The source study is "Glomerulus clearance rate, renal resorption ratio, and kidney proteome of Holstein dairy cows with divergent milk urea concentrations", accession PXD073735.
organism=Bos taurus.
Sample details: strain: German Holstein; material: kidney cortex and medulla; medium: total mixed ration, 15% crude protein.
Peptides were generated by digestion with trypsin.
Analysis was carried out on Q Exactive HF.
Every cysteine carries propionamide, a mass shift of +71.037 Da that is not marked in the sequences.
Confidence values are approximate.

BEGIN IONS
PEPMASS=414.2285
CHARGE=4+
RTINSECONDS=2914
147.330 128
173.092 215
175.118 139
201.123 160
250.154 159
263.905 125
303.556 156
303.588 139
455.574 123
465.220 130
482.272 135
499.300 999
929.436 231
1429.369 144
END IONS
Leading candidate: LSAEERDQLLPNLR - probable
Monoisotopic mass: 1652.8846 Da | Precursor error: +0.2 ppm | Backbone bonds with an ion: 4 of 13 | Species: Bos taurus | Observed mass: 1652.885 Da | Stretches of unproven order: L1-S2, A3-Q8, P11-L13
Labelled peaks: 175.118: y1+ | 201.123: b2+ | 250.154: y4++ | 465.220: b8++ | 482.272: y4-NH3+ | 499.300: y4+ | 929.436: b8+